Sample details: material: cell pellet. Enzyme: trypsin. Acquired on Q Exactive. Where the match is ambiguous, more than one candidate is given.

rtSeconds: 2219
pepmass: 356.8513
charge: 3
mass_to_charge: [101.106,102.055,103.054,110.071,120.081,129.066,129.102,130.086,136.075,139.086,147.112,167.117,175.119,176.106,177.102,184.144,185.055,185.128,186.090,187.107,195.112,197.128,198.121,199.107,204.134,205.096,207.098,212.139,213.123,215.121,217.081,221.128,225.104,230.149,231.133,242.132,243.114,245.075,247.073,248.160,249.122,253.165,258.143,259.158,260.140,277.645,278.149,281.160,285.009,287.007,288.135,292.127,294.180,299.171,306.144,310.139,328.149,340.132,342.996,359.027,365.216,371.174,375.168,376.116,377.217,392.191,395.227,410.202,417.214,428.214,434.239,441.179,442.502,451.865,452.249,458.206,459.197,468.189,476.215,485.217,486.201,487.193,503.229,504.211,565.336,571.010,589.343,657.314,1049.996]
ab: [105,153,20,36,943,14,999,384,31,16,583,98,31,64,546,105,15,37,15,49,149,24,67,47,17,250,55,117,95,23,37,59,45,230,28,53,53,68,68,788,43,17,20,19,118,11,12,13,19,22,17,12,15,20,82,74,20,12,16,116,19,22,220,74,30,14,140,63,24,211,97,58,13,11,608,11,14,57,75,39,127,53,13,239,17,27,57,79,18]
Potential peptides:
- KMDELGFTK	99%
Modified residues: none; Calculated monoisotopic mass: 1067.5321 Da; Share of listed intensity explained: 76%; Measured neutral mass: 1067.532 Da
Interpreted peaks: 101.106 = a1, 102.055 = immonium E, 120.081 = immonium F, 129.102 = y1-H2O, 130.086 = y1-NH3, 147.112 = y1, 177.102 = internal-GF-CO, 198.121 = y3^2, 205.096 = internal-GF, 217.081 = internal-DE-CO, 221.128 = internal-FT-CO, 230.149 = y2-H2O, 231.133 = y2-NH3, 242.132 = b2-H2O, 243.114 = b2-NH3, 245.075 = internal-DE, 247.073 = internal-MD, 248.160 = y2, 249.122 = internal-FT, 260.140 = b2, 288.135 = internal-GFT-H2O, 306.144 = internal-GFT, 375.168 = b3, 376.116 = internal-MDE, 377.217 = y3-H2O, 395.227 = y3, 434.239 = y4-H2O, 452.249 = y4, 476.215 = a4, 486.201 = b4-H2O, 504.211 = b4, 565.336 = y5